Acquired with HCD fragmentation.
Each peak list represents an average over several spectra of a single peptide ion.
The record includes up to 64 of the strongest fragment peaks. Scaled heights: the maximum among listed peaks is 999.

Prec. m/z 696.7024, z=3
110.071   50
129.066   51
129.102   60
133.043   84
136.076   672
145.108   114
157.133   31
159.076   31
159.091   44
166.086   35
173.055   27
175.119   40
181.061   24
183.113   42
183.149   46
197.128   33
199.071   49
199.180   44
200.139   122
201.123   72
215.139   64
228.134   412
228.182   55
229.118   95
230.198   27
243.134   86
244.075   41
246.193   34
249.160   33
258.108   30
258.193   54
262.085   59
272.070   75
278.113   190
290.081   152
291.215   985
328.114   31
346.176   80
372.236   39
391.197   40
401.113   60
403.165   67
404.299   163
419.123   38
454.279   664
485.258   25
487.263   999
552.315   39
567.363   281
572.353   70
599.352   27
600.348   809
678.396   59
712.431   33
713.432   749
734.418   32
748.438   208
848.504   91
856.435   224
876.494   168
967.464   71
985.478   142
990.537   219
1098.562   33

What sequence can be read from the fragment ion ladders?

Precursor record: m/z 696.7024 | charge 3+ | neutral mass 2087.085 Da.

The y series goes from the C-terminus, and its starting value is water plus a proton (19.018):
y1 291.215: +272.197 = K(+144.10)
y2 454.279: +163.064 = Y
y3 567.363: +113.084 = L/I
y5 856.435: +289.072 = a gap that may be C + W (this step gives no order)
y6 985.478: +129.043 = E
y7 1098.562: +113.084 = L/I
Whole peptide (MH+) minus the last y ion: 989.53 = an open gap

b series | from N-terminus | start H+ (1.007):
b1 258.193: +257.186 = L/I with the terminal +144.10
b2 372.236: +114.043 = N
b3 487.263: +115.027 = D
b4 600.348: +113.085 = L/I
b5 713.432: +113.084 = L/I
b6 876.494: +163.062 = Y
b7 990.537: +114.043 = N

Together the steps give (itraq4)-LNDLLYNLE<289.072>LYK(itraq4), with each open stretch written as its mass. Each L may be isoleucine.

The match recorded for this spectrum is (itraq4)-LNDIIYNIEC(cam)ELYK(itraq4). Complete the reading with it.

C(cam)E accounts for the 289.072 gap (calc. 289.073).
Calculated mass 2087.085 Da; observed 2087.085 Da.

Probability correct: 99%
Peak labels: imm C(cam) (133.043), imm Y (136.076), whole tag (145.108), int NI-CO (200.139), int DI-CO (201.123), int IE-CO (215.139), int NI (228.134), int DI (229.118), a1 (230.198), int IE (243.134), b1 (258.193), int EC(cam)-CO (262.085), int EC(cam)-H2O (272.070), int YN (278.113), int EC(cam) (290.081), y1 (291.215), b2 (372.236), int IYN (391.197), int EC(cam)E-H2O (401.113), int IEC(cam) (403.165), int EC(cam)E (419.123), y2 (454.279), b3 (487.263), y3 (567.363), a4 (572.353), b4 (600.348), y4-H2O (678.396), b5 (713.432), a6 (848.504), y5 (856.435), b6 (876.494), y6-H2O (967.464), y6 (985.478), b7 (990.537), y7 (1098.562)